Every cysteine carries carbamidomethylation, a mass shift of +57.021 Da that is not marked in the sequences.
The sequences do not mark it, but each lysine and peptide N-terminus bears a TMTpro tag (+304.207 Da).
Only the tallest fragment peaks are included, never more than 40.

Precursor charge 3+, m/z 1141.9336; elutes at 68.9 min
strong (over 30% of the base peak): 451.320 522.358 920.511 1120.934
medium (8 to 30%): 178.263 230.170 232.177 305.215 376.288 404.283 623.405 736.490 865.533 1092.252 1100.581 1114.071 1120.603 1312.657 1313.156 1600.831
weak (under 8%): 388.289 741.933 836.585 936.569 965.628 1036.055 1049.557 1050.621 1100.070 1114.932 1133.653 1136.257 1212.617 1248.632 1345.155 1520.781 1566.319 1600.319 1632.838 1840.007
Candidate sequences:
1. VKEMTERLEDEEEM[Oxidation]NAELTAK (99%)
Mods: oxidation on M14
Monoisotopic mass: 3422.7731 Da
Mass error: +1.7 ppm
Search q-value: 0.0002
Observed mass: 3422.779 Da
Order not fixed by the main ion series: M4-R7, L8-D10
Fragment ions: precursor-CH4SO+++ iso1 at 1120.934, b10++ at 920.511, y1 at 451.320, y2 at 522.358, y3 at 623.405, precursor-CH4SO+++ at 1120.603, y4 at 736.490, whole tag at 305.215, b1 at 404.283, y5 at 865.533, a1 at 376.288, b13++ at 1114.071, precursor-NH3+++ at 1136.257, b12++ at 1049.557, b3 at 965.628, y6 at 936.569, y7 at 1050.621, y11-CH4SO at 1520.781, b2 at 836.585, y8-CH4SO at 1133.653, b10 at 1840.007, b7++ at 741.933

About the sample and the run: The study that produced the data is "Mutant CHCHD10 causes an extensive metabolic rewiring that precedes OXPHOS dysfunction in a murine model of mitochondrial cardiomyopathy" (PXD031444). Derived from Mus musculus. Sample conditions: material: heart. Protein cleavage by trypsin. Spectra were recorded on Orbitrap Fusion Lumos using HCD fragmentation.